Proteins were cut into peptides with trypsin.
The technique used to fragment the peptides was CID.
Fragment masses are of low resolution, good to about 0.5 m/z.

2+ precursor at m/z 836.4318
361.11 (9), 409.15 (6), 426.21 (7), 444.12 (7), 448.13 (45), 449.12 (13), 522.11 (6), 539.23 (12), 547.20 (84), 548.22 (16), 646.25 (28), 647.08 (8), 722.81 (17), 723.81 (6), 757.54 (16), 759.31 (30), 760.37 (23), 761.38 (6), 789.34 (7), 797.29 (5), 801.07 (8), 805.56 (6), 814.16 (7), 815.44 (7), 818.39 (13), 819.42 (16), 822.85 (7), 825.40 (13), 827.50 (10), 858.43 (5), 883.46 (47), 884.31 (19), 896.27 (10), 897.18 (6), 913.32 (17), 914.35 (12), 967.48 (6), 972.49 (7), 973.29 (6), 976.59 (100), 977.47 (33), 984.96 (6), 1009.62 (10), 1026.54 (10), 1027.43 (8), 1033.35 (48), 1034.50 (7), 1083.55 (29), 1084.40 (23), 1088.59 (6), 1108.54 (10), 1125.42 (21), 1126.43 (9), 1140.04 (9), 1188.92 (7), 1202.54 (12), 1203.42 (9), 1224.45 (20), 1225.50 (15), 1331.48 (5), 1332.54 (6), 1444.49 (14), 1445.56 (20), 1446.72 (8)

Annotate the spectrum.
y3 (361.11), y4 (448.13), y4 isotope (449.12), y5 (547.20), y5 isotope (548.22), y6 (646.25), y6 isotope (647.08), y13^2 (722.81), y7 (759.31), b7-NH3 (797.29), b7 (814.16), precursor-H2O^2 (827.50), y8 (858.43), b8-NH3 (896.27), b8-NH3 isotope (897.18), b8 (913.32), b8 isotope (914.35), y9 (972.49), b9 (1026.54), b9 isotope (1027.43), b10-NH3 (1108.54), b10 (1125.42), b10 isotope (1126.43), y11 (1202.54), y11 isotope (1203.42), b11 (1224.45), b11 isotope (1225.50), y12 (1331.48), y13 (1444.49)

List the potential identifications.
{"VQLEDDNVLVVSGER": "almost certain"}